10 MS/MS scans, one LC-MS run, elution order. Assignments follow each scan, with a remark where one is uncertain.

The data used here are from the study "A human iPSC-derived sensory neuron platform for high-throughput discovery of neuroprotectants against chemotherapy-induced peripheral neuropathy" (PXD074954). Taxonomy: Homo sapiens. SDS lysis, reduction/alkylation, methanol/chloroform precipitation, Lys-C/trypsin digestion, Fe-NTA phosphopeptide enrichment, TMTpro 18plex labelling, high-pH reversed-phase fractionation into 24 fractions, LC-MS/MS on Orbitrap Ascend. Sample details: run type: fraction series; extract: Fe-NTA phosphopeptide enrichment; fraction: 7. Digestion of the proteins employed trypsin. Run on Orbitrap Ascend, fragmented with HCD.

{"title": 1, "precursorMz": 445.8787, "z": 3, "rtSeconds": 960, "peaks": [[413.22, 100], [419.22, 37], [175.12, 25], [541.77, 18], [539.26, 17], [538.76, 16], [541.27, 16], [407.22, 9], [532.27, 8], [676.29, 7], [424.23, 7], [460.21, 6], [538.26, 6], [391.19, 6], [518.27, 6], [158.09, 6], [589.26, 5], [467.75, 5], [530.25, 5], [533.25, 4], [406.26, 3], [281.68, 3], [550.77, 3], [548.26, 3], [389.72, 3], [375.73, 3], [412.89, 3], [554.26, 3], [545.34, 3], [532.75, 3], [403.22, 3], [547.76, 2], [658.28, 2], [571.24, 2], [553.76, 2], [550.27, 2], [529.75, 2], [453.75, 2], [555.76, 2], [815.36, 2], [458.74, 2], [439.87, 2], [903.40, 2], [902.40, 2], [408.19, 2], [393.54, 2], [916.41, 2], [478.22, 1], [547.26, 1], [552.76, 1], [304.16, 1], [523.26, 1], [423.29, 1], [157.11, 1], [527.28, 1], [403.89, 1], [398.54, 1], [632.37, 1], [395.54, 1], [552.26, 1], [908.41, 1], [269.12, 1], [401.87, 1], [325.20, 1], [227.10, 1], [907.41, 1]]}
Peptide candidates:
1. [TMTpro]-TRSES[Phospho]SER [almost certain, 98%]
Species: Homo sapiens
Ion assignments:
157.11	y1-18
158.09	y1-17
175.12	y1
281.68	b2^2+
304.16	y2
325.20	b3^2+
389.72	b4^2+
391.19	y3
406.26	b1
413.22	parent-98^3+
424.23	b5-98^2+
439.87	parent-18^3+
460.21	y4-98
467.75	b6-98^2+
532.27	b7-98^2+
545.34	b2-17
589.26	y5-98
632.37	b3-17
676.29	y6-98

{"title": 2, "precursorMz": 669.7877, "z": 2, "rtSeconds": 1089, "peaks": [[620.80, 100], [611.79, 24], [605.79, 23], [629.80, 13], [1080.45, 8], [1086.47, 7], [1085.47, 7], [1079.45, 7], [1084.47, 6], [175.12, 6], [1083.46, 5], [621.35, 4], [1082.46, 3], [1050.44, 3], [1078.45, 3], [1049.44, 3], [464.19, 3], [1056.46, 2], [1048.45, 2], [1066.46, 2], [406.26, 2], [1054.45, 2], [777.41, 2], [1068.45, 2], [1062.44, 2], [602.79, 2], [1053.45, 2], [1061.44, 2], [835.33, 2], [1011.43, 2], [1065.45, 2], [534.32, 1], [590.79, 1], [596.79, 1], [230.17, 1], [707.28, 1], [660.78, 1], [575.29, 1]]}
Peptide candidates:
1. [TMTpro]-TQSSS[Phospho]C[Carbamidomethyl]ER [about even, 55%]
2. [TMTpro]-TQSS[Phospho]SC[Carbamidomethyl]ER [about even, 45%]
Too few site-determining ions to place the modification firmly.
Species: Homo sapiens
Ion assignments for the leading candidate:
175.12	y1
406.26	b1
464.19	y3
534.32	b2
620.80	parent-98^2+
621.35	b3
660.78	parent-18^2+
707.28	y6-98
777.41	b5-98
835.33	y7-98

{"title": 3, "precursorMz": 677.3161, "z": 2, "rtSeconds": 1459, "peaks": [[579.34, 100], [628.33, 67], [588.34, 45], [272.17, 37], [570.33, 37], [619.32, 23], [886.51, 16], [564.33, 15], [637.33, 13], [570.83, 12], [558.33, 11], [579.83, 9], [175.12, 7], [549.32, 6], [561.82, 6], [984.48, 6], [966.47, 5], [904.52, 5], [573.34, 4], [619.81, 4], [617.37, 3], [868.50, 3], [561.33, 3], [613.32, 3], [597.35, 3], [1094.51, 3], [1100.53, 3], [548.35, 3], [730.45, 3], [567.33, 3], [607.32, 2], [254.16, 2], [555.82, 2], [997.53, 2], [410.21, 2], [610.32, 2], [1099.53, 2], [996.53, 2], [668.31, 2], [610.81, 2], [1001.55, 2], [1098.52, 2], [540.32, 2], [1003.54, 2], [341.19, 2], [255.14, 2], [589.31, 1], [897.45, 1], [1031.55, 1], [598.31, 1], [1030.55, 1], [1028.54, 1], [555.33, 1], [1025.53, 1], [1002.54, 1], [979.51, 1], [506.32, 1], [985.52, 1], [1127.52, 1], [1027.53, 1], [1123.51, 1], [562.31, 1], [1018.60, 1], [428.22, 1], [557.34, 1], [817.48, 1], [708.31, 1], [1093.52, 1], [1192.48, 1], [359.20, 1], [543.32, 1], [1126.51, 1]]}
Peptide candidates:
1. [TMTpro]-SRS[Phospho]LSS[Phospho]PR [highly likely, 90%]
Species: Homo sapiens
Ion assignments:
175.12	y1
254.16	y2-18
255.14	y2-17
272.17	y2
341.19	y3-98
428.22	y4-98
548.35	b2
617.37	b3-98
628.33	parent-98^2+
668.31	parent-18^2+
708.31	y6-98
730.45	b4-98
817.48	b5-98
897.45	b5-18
984.48	b6-98

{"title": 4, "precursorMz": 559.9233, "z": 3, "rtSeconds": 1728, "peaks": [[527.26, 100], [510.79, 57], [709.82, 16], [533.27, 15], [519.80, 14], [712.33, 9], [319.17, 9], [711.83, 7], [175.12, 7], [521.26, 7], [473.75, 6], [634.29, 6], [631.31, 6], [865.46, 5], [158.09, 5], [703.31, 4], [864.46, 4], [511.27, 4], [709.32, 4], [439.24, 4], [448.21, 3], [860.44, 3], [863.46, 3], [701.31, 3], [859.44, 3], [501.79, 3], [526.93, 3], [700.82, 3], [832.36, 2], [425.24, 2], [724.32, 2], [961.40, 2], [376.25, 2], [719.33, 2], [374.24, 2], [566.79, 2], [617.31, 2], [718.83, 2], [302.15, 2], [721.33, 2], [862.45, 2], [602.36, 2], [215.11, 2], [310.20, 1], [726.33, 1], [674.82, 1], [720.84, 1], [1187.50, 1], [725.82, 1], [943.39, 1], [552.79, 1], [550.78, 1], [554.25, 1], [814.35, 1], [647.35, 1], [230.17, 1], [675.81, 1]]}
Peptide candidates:
1. [TMTpro]-ASREES[Phospho]WESGR [almost certain, 99%]
Species: Homo sapiens
Ion assignments:
158.09	y1-17
175.12	y1
215.11	y2-17
302.15	y3-17
310.20	b3^2+
319.17	y3
376.25	b1
439.24	b5^2+
448.21	y4
473.75	b6-98^2+
527.26	parent-98^3+
566.79	b7-98^2+
602.36	b3-17
631.31	b8-98^2+
634.29	y5
674.82	b9-98^2+
703.31	y6-98
832.36	y7-98
860.44	b5-17
961.40	y8-98

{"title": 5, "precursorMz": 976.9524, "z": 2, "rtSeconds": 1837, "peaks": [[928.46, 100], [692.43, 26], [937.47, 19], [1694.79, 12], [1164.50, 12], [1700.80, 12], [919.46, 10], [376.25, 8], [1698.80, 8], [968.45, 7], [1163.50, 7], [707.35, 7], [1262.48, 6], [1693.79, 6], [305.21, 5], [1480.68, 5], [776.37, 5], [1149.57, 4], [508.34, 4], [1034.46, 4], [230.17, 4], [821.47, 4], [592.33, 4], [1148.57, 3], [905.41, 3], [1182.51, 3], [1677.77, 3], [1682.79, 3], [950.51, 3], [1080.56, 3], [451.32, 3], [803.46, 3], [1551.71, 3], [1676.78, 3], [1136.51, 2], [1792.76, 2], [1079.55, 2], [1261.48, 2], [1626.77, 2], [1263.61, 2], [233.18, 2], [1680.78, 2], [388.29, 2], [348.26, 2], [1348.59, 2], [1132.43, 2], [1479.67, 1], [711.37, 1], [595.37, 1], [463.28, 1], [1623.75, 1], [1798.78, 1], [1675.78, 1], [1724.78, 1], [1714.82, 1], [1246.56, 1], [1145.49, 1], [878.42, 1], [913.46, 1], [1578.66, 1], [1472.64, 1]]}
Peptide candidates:
1. [TMTpro]-ASEDS[Phospho]EEEPSGK[TMTpro] [almost certain, 99%]
Species: Homo sapiens
Ion assignments:
305.21	tag ion
348.26	a1
376.25	b1
451.32	y1
463.28	b2
508.34	y2
592.33	b3
595.37	y3
692.43	y4
707.35	b4
776.37	b5-98
803.46	y5-18
821.47	y5
905.41	b6-98
950.51	y6
1034.46	b7-98
1079.55	y7
1080.56	y7 isotope
1132.43	b7
1148.57	y8-98
1149.57	y8-98 isotope
1163.50	b8-98
1246.56	y8
1261.48	b8
1263.61	y9-98
1479.67	y11-98

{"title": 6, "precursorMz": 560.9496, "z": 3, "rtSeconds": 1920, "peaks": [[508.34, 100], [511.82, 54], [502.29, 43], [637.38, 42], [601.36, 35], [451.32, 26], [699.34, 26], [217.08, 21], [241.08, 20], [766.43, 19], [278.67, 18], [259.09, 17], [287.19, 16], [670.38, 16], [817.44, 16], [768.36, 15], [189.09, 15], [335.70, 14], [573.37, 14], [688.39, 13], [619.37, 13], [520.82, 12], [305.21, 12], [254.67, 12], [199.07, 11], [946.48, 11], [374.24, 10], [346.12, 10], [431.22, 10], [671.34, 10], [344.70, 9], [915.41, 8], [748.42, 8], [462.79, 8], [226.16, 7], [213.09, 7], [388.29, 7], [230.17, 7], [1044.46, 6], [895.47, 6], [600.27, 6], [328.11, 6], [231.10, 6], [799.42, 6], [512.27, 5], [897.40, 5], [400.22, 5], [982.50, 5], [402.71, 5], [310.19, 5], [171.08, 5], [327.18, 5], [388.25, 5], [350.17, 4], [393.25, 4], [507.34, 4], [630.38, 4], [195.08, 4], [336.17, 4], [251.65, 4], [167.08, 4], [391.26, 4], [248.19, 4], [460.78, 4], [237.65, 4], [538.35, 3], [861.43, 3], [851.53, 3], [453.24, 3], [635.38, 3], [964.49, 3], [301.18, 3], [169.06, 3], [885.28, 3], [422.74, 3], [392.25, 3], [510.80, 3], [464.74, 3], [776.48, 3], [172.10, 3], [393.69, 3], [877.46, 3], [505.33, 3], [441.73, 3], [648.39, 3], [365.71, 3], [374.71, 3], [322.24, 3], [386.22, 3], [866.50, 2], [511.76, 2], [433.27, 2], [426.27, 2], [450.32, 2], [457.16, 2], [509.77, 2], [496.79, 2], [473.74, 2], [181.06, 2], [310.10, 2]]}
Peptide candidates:
1. [TMTpro]-S[Phospho]QVSEEEGK[TMTpro] [almost certain, 99%]
Species: Homo sapiens
Ion assignments:
189.09	int SE-28
199.07	int SE-18
217.08	int SE
226.16	y1^2+
231.10	int EE-28
241.08	int EE-18
254.67	y2^2+
259.09	int EE
305.21	tag ion
310.19	y3-18^2+
328.11	int SEE-18
346.12	int SEE
374.71	y4-18^2+
451.32	y1
502.29	b2-98
508.34	y2
600.27	b2
601.36	b3-98
619.37	y3-18
637.38	y3
671.34	a3
688.39	b4-98
699.34	b3
748.42	y4-18
766.43	y4
768.36	b4-18
817.44	b5-98
877.46	y5-18
895.47	y5
897.40	b5-18
915.41	b5
946.48	b6-98
964.49	y6-18
982.50	y6
1044.46	b6

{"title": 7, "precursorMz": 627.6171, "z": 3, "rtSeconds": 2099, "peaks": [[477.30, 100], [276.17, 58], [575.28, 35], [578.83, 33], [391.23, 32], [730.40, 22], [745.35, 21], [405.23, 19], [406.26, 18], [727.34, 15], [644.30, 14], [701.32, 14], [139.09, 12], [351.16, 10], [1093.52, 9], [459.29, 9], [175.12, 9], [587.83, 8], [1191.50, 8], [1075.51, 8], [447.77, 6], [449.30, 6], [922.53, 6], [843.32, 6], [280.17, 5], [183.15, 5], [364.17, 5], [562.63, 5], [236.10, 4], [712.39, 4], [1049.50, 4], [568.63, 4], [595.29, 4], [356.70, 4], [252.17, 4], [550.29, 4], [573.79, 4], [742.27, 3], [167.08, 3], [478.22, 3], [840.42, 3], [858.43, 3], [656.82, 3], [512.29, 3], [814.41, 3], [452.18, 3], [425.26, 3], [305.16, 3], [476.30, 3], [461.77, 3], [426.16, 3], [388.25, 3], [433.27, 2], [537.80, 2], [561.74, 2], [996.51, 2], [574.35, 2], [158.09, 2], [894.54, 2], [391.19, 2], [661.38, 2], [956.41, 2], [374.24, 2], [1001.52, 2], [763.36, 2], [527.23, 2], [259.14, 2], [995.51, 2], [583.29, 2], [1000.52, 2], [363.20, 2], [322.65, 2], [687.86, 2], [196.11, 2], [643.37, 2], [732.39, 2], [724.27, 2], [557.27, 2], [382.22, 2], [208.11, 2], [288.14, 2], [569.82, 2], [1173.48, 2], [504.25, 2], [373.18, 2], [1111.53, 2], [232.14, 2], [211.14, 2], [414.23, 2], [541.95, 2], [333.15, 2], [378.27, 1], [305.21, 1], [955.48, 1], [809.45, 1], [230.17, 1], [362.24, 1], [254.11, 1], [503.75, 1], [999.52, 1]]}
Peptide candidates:
1. [TMTpro]-TAPSS[Phospho]PLTS[Phospho]PSDTR [almost certain, 99%]
Species: Homo sapiens
Ion assignments:
158.09	y1-17
175.12	y1
183.15	int PL-28
211.14	int PL
259.14	y2-17
276.17	y2
288.14	y5^2+
305.21	tag ion
322.65	y6-98^2+
378.27	a1
391.19	y3
406.26	b1
449.30	a2
459.29	b2-18
477.30	b2
478.22	y4
527.23	y9^2+
557.27	y5-18
561.74	y10-98^2+
574.35	b3
575.28	y5
643.37	b4-18
644.30	y6-98
661.38	b4
724.27	y6-18
730.40	b5-98
742.27	y6
745.35	y7-98
843.32	y7
858.43	y8-98
955.48	y9-98
956.41	y8

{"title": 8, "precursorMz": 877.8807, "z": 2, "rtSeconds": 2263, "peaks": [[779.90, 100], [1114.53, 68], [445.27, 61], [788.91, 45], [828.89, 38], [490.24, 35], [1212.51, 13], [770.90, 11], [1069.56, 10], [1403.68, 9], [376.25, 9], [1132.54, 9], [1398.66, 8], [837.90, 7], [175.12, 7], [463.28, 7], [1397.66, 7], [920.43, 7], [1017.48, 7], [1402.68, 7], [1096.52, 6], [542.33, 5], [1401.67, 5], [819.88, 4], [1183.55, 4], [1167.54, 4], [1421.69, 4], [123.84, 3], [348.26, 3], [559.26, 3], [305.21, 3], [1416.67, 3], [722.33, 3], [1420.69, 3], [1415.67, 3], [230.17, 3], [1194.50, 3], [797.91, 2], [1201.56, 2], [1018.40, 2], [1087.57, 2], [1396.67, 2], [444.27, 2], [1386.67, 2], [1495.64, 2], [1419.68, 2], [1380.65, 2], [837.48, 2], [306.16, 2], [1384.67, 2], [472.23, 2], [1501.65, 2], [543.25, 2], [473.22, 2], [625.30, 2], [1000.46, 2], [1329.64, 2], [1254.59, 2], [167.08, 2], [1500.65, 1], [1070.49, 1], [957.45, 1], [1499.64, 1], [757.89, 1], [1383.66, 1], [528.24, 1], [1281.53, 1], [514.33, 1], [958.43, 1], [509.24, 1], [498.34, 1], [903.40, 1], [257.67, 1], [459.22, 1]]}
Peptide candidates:
1. [TMTpro]-AS[Phospho]PPPTYS[Phospho]PSMR [almost certain, 99%]
Species: Homo sapiens
Ion assignments:
175.12	y1
305.21	tag ion
306.16	y2
348.26	a1
376.25	b1
445.27	b2-98
459.22	int PPTY
472.23	y4-18
473.22	y4-17
490.24	y4
509.24	y9-98^2+
542.33	b3-98
543.25	b2
559.26	y5-98
722.33	y6-98
828.89	parent-98^2+
837.48	b6-98
920.43	y8-98
1017.48	y9-98
1018.40	y8
1114.53	y10-98
1167.54	b8-98
1194.50	y10-18
1212.51	y10
1281.53	y11-98

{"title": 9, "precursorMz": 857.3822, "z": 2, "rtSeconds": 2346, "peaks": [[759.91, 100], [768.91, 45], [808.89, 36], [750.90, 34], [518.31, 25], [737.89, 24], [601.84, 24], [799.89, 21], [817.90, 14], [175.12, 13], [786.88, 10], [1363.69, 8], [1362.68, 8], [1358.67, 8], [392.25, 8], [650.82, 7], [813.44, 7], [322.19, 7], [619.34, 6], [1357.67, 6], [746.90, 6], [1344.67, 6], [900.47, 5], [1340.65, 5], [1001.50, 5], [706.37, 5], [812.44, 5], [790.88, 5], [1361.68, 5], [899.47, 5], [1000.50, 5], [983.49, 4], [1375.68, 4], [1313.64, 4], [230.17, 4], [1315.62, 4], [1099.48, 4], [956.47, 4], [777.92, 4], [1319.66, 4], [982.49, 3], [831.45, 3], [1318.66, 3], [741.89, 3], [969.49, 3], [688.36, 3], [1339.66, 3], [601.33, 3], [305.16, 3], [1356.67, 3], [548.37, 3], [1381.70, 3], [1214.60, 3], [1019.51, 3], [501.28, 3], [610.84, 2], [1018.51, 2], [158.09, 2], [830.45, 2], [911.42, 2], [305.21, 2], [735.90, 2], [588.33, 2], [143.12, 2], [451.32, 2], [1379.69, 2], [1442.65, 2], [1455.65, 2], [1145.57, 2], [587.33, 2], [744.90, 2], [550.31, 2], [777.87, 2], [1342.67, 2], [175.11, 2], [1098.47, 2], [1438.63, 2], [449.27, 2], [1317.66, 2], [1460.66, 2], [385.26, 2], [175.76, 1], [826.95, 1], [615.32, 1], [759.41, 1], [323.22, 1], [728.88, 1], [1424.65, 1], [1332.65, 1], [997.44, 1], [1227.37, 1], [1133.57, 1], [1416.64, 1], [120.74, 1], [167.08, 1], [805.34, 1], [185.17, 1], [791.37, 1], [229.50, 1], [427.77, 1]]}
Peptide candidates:
1. [TMTpro]-SGTS[Phospho]SPQS[Phospho]PVFR [highly likely, 85%]
Species: Homo sapiens
Ion assignments:
158.09	y1-17
175.12	y1
305.16	y2-17
305.21	tag ion
322.19	y2
392.25	b1
449.27	b2
501.28	y4-17
518.31	y4
550.31	b3
587.33	y5-98
619.34	b4-98
706.37	b5-98
812.44	y7-98
899.47	y8-98
900.47	y8-98 isotope
997.44	y8
1098.47	b8-98

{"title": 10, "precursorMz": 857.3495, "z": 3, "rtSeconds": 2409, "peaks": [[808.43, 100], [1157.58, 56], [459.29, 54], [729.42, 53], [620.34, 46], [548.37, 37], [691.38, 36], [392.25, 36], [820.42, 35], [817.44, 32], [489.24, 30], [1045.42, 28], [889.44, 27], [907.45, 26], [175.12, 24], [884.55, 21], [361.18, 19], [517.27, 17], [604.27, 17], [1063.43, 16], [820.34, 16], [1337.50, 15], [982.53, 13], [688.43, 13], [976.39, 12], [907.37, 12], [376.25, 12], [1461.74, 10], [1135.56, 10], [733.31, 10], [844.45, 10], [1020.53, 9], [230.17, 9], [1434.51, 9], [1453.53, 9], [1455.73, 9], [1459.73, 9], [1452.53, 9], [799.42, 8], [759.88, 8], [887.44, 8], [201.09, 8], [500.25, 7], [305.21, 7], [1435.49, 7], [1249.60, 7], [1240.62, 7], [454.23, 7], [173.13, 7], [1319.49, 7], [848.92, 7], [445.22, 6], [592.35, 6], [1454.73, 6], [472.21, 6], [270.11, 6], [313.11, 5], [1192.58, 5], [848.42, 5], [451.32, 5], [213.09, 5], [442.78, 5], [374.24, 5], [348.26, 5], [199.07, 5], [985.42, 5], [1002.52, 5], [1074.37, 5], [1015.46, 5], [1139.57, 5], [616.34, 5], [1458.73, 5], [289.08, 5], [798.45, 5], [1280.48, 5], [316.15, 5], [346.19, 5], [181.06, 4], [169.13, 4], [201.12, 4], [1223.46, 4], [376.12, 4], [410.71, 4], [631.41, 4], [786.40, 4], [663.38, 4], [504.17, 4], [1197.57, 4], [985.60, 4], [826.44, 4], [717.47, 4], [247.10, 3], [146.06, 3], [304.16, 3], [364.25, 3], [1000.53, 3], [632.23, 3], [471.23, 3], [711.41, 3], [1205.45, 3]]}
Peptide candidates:
1. [TMTpro]-SPMAESLDGGC[Carbamidomethyl]SS[Phospho]SSEDQGER [highly likely, 95%]
Species: Homo sapiens
Ion assignments:
175.12	y1
304.16	y2
305.21	tag ion
316.15	int SLD
361.18	y3
364.25	a1
392.25	b1
471.23	y4-18
472.21	y4-17
489.24	y4
592.35	a3
604.27	y5
620.34	b3
663.38	a4
691.38	b4
733.31	y6
820.34	y7
820.42	b5
889.44	b6-18
907.37	y8
907.45	b6
976.39	y9-98
1002.52	b7-18
1020.53	b7
1063.43	y10-98
1074.37	y9
1135.56	b8
1192.58	b9
1223.46	y11-98
1249.60	b10
1280.48	y12-98
1337.50	y13-98
1452.53	y14-98
1453.53	y14-98 isotope